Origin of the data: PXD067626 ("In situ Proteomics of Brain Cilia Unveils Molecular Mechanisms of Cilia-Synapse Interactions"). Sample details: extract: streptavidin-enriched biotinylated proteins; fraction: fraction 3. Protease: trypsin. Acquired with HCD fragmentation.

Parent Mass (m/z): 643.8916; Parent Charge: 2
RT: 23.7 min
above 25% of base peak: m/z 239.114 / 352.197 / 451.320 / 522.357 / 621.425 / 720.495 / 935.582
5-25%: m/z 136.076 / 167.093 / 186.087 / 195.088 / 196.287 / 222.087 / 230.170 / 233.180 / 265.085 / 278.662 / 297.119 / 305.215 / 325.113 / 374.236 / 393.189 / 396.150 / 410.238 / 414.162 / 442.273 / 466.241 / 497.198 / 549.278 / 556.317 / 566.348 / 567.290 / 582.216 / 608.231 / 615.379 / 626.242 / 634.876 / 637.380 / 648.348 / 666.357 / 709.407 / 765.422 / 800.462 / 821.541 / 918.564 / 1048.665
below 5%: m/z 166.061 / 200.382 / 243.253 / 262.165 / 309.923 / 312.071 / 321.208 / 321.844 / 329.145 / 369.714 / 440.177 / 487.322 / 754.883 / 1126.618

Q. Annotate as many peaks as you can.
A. y1 = 451.320 | y2 = 522.357 | y3 = 621.425 | y4 = 720.495 | y5 = 821.541 | y6 = 935.582 | y7 = 1048.665 | b2 = 239.114 | b3 = 352.197 | b4 = 466.241 | b5 = 567.290 | b6 = 666.357 | b7 = 765.422 | y6-NH3 = 918.564 | b5-H2O = 549.278 | b6-H2O = 648.348 | whole tag = 305.215

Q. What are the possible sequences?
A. THINTVVAK(tmtpro)
Match confidence: almost certain

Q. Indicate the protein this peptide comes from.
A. Reticulon-1 (Rtn1, Q8K0T0), residues 759 to 767.